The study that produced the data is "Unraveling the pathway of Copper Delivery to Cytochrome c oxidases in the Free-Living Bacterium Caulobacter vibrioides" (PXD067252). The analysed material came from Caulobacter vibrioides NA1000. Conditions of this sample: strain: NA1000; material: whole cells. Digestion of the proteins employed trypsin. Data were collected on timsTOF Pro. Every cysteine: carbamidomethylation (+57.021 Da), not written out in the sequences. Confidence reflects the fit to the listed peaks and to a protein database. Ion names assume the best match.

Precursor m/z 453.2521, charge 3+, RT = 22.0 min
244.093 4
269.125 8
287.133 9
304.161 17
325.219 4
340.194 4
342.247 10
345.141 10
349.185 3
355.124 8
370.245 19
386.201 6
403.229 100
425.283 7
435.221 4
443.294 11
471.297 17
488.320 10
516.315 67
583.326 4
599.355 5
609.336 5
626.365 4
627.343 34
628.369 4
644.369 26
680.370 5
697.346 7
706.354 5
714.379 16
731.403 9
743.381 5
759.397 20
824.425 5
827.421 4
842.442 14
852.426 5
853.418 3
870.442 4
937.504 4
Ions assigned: QD internal 244.093, y2-NH3 287.133, y2 304.161, a4 342.247, TQD internal 345.141, b7-NH3++ 349.185, b4 370.245, y3-NH3 386.201, y3 403.229, y7-H2O++ 435.221, a5 443.294, b5 471.297, y4 516.315, b6 599.355, y5-H2O 626.365, y5-NH3 627.343, y5 644.369, b7-NH3 697.346, b7 714.379, y6 759.397, b8-H2O 824.425, b8 842.442, y7-NH3 870.442, b9-H2O 937.504
Proposed peptide: KAGLTQDQLVER 99%
PTMs: none | Molecular formula: C57H100N18O20 | Error: -1.2 ppm | Intensity explained: 82% | Bonds covered: 7 of 11 | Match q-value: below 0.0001 | Protein's organism: Caulobacter vibrioides